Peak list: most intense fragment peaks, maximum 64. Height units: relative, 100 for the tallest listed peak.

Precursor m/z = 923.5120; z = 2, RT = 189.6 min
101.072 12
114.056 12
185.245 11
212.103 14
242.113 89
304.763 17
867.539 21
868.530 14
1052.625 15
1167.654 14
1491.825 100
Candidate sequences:
  (+42.01)-AQIPNLDNAPLNLAALR 0.90
Modified residues: acetylation on the N-terminus
Formula: C81H136N24O25
Calculated mass: 1845.0108 Da
Mass error: -0.8 ppm
Backbone bonds with an ion: 6 of 16
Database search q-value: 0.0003
Observed mass: 1845.009 Da
Order not fixed by the main ion series: P4-L6, N8-A9, P10-R17
Peak identities: 867.539 = y8 | 1052.625 = y10 | 1167.654 = y11 | 1491.825 = y14 | 114.056 = b1 | 242.113 = b2 | 212.103 = PN internal | 101.072 = imm. Q

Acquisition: Cleavage enzyme: trypsin. Acquired on Q Exactive.